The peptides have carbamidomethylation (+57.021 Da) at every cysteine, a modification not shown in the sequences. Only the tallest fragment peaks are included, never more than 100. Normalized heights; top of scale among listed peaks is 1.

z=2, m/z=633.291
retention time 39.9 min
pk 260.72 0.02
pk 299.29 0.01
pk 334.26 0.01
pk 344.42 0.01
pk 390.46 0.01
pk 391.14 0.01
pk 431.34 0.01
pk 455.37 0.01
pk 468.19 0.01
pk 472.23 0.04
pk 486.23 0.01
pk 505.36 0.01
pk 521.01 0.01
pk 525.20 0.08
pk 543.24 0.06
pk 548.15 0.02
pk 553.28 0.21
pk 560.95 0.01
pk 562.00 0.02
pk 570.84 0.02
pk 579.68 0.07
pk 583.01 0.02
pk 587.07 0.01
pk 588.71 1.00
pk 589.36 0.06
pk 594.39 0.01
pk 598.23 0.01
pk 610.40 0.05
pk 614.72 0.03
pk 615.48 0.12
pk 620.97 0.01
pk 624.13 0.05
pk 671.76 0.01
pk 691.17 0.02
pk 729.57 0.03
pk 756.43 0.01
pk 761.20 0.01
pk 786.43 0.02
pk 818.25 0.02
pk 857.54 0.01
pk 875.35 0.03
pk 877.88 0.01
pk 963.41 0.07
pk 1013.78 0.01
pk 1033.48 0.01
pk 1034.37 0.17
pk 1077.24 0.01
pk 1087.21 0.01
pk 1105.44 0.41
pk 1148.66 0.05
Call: GLGYGGEGGSGAAAAA (99%)
PTMs: none
Calculated mass: 1264.5684 Da
Explained intensity: 23%
Bond coverage: 5 of 15
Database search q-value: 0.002
Neutral mass: 1264.567 Da
What each peak is: 1105.44 is b14; 1034.37 is b13; 963.41 is b12; 875.35 is y12; 691.17 is b8

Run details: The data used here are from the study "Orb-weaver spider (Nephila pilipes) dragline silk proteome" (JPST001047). Sample source (organism): Nephila pilipes. Experimental condition: material: dragline silk. The protein sample was treated with trypsin for digestion. These spectra were measured on LTQ Orbitrap. Fragment masses are of low resolution, good to about 0.5 m/z.